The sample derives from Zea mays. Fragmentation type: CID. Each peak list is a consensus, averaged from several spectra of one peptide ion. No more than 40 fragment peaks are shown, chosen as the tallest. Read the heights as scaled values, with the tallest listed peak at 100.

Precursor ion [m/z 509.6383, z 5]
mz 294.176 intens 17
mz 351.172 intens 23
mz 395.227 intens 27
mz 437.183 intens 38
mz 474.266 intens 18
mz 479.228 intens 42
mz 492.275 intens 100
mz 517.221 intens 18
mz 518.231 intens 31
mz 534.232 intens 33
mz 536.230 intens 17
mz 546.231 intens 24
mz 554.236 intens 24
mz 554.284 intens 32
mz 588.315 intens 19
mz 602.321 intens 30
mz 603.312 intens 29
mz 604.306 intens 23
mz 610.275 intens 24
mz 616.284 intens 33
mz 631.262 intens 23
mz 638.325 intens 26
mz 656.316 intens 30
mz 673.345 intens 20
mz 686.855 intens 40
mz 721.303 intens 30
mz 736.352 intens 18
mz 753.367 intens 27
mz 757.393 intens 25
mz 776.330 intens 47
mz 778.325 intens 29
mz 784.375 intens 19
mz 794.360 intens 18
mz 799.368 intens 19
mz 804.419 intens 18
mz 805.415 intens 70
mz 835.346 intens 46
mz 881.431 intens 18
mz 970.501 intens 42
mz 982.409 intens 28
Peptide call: [+42.0106]-M[+15.9949]FGFGHHGQN[+0.9840]PPAHGGVHQPTFK [leaning]; else [+42.0106]-M[+15.9949]FGFGHHGQ[+0.9840]NPPAHGGVHQPTFK [doubtful]
Assigned peaks (top candidate):
y4 492.275
y9 970.501
y13(2+) 686.855
b5-CH4SO 534.232
y10(2+) 554.284
y5-H2O 602.321
y5-NH3 603.312
y3 395.227
y12(2+) 638.325
y6 757.393
y5-NH3 iso1 604.306
int HGGV 351.172
y4-H2O 474.266
y2 294.176